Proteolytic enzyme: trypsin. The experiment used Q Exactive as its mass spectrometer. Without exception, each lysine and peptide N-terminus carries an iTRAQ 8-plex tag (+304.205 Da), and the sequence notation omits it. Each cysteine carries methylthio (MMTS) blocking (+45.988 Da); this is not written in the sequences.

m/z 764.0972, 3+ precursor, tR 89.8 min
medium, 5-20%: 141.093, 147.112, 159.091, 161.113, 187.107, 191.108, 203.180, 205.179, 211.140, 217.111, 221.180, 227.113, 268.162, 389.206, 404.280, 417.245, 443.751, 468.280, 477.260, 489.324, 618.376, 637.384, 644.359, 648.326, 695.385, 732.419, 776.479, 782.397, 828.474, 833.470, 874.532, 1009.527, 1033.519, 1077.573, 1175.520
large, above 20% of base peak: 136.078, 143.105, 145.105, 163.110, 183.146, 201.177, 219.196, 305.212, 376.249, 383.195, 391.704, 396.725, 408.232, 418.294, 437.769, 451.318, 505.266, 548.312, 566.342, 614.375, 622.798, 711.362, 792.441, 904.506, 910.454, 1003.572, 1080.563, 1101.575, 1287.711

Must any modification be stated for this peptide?
No reportable modification.

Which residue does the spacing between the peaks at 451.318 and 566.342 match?
Difference 115.024, in line with aspartate (D) (residue mass 115.027).

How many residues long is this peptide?
Peptide length = 16 residues.

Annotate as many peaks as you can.
305.212 (whole tag) | 376.249 (b1) | 383.195 (PIGD internal) | 396.725 (y4²⁺) | 451.318 (y1) | 566.342 (y2) | 618.376 (b3) | 644.359 (y9²⁺) | 695.385 (y3) | 732.419 (b4) | 792.441 (y4) | 833.470 (b5) | 904.506 (b6) | 1003.572 (b7) | 1077.573 (y7) | 1287.711 (y9)

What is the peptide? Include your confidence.
ALENTAVPIGDLPEDK - secure, 99%

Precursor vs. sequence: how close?
Expected m/z 764.0965; deviation +0.9 ppm.

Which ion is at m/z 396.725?
m/z 396.725 is assigned as y4²⁺, that is, the last 4 residues (PEDK), charge 2+.

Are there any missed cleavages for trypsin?
Zero missed sites.

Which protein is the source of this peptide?
tripeptidyl-peptidase II (Lalb_Chr19g0130771, A0A6A5NSD1, Lupinus albus), residues 524 to 539 (shared; other genes: 1).